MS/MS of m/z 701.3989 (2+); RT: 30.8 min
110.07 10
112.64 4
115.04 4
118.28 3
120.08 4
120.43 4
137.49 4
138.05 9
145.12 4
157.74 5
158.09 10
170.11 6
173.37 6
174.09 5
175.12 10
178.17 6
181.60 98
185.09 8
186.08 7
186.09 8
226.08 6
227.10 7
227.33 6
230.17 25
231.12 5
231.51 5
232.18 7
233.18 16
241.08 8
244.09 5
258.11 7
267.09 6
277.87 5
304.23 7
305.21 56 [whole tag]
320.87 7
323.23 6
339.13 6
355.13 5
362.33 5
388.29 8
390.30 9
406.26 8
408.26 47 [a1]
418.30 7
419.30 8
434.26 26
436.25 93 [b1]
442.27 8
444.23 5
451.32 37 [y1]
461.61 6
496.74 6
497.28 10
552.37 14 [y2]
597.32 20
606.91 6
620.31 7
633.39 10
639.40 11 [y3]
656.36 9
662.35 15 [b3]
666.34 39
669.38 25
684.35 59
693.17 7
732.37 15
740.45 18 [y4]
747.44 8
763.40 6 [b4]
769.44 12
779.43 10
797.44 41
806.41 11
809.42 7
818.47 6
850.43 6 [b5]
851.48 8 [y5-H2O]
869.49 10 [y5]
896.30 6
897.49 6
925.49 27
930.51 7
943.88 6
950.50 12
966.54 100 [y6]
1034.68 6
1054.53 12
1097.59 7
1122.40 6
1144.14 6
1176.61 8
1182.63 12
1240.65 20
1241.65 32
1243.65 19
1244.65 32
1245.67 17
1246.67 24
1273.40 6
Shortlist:
  [TMTpro]-MPETSTK[TMTpro] - near certain
PTMs: a TMTpro tag on the N-terminus and a TMTpro tag on K7; Theoretical neutral mass: 1400.7830 Da; Intensity explained: 29%; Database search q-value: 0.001; Species: Mus musculus; Measured neutral mass: 1400.783 Da; Residues the ladder does not order: none

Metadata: The origin of the sample is Mus musculus. Recorded for this sample: material: liver; mixed channels: liver from 8 mouse strains (129S1/SvImJ, A/J, C57BL/6J, CAST/EiJ, NOD/ShiLtJ, NZO/HlLtJ, PWK/PhJ, WSB/EiJ). Protease used: trypsin. Which instrument and fragmentation? Orbitrap Eclipse and HCD.